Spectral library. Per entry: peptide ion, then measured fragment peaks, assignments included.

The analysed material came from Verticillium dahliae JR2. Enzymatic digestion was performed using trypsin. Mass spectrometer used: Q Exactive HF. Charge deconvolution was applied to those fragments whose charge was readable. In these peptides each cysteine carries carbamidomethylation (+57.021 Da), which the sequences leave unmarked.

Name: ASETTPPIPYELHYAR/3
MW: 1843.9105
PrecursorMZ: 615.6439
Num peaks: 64
129.103 7
130.086 2
131.082 4 a2
136.076 13 immonium Y
141.066 9 b2-H2O
147.113 2
159.076 6 b2
169.134 10
171.112 4
173.128 4
175.119 7 y1
183.150 12 int(PI-CO)
185.092 11
189.087 2 int(SE-CO)
195.077 2
195.112 4 int(PP)
197.128 6
199.071 6 int(SE-H2O)
201.123 2
211.144 7 int(PI)
213.086 4 int(ET-H2O)
217.081 5 int(SE)
226.081 2
231.096 2 int(ET)
233.129 2
242.113 2
243.109 7
246.155 2 y2
251.102 6
270.108 9 b3-H2O
279.098 5
296.124 2
296.158 3 int(TPP)
296.196 2
300.122 15
308.196 17 int(PPI)
314.143 7
326.135 2
371.157 2 b4-H2O
390.163 2 int(PYE)
409.220 2 y3
454.193 2
472.201 7 b5-H2O
546.277 7 y4
624.343 2
640.303 2
659.365 7 y5
693.372 3
697.361 2
727.277 4
780.392 2
788.406 7 y6
802.466 2
803.480 6
840.367 5
916.569 4
951.477 2 y7
953.449 4
987.598 4
1048.521 100 y8
1161.592 4 y9
1221.527 2
1258.648 15 y10
1355.713 61 y11
Probability: 0.99

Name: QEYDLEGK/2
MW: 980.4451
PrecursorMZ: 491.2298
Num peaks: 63
70.066 2
83.061 2
84.045 26 immonium E-H2O
84.081 21 immonium K-NH3
86.097 20 immonium L/I
101.071 11 a1
102.055 10 immonium E
110.072 2
120.081 7
129.066 6
129.102 36 y1-H2O
130.050 2
130.086 14 y1-NH3
136.076 100 immonium Y
141.104 2
147.113 20 y1
167.082 3
169.097 2
173.128 7
175.118 3
177.308 1
186.124 16 y2-H2O
187.107 7 y2-NH3
195.076 18
201.122 7 int(DL-CO)
204.135 95 y2
212.103 19
213.087 17
223.156 4
229.119 6 int(DL)
230.114 11 a2
240.098 16 b2-H2O
241.081 18 b2-NH3
243.134 5 int(LE)
251.102 5 int(YD-CO)
258.107 6 b2
270.143 2
279.098 18 int(YD)
315.166 31 y3-H2O
333.176 20 y3
358.139 3
362.677 5 y6²⁺
392.181 2 int(YDL)
403.158 3 b3-H2O
404.145 3 b3-NH3
446.261 35 y4
473.157 2
482.152 2
501.157 2
518.188 23 b4-H2O
519.176 15 b4-NH3
521.223 3 int(EYDL)
543.276 2 y5-H2O
544.256 2 y5-NH3
553.541 2
561.288 45 y5
603.274 2
631.276 12 b5-H2O
632.263 1 b5-NH3
724.350 33 y6
760.316 13 b6-H2O
853.391 2 y7
963.442 53
Probability: 0.99

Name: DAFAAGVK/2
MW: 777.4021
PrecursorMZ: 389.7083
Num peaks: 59
59.190 1
70.066 12
72.082 3 immonium V
73.547 1
79.913 1
84.081 6 immonium K-NH3
86.097 5
86.426 1
88.040 6 a1
89.945 1
98.024 1
99.056 2
101.071 2
104.409 1
114.055 2
115.087 1 int(AA-CO)
120.071 2
120.081 75 immonium F
129.103 14 y1-H2O
130.086 7 y1-NH3
141.066 14
141.102 3
142.049 2
143.082 2 int(AA)
147.113 20 y1
148.252 1
159.076 100 a2
169.097 2
175.119 2
187.071 28 b2
187.963 1
191.117 14 int(AF-CO)
200.103 7 int(AAG)
200.140 2
204.135 1
219.113 12 int(AF)
222.906 4
225.501 1
246.155 5
246.182 7 y2
271.177 10
288.134 2
289.116 2
290.151 2 int(AFA)
296.676 1 y6²⁺
299.171 5 int(AAGV)
303.203 14 y3
334.141 2 b3
347.173 9 int(FAAG)
355.070 2
374.240 27 y4
375.198 2
418.243 9
445.277 40 y5
592.237 1
592.345 43 y6
611.281 1
674.532 1
772.340 1
Probability: 0.99

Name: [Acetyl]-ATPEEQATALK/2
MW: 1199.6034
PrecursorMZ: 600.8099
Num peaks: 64
84.045 3 immonium E-H2O
84.082 11 immonium K-NH3
86.097 20 immonium L/I
102.055 6 immonium E
110.072 13
120.081 11
129.102 22 y1-H2O
130.087 13 y1-NH3
136.076 11
143.118 3
147.113 29 y1
157.097 2
169.098 3
169.134 11
171.113 4 int(TP-CO)
171.149 6
173.128 6
175.119 7
181.097 2 int(TP-H2O)
185.164 7
186.124 2
197.091 2 b2-H2O
197.128 3
199.109 16 int(TP)
199.143 2
201.124 3
204.134 7
209.139 10
215.103 9 b2
215.137 2
223.118 4
223.156 15
226.119 4
227.103 18 int(PE)
237.134 6
251.150 10
254.150 3
260.197 10 y2
266.150 6
294.144 6 b3-H2O
331.232 9 y3
356.145 10 int(PEE)
432.282 5 y4
454.233 5
484.200 3 int(PEEQ)
485.264 2
500.269 2
503.317 7 y5
555.238 2 int(PEEQA)
614.341 11 y6-NH3
631.376 6 y6
638.279 2
709.322 3
727.323 3
760.422 20 y7
761.413 7
833.384 3
889.467 23 y8
902.486 2
951.516 11
986.517 100 y9
1003.492 8
1087.556 8 y10
1182.591 5
Probability: 0.99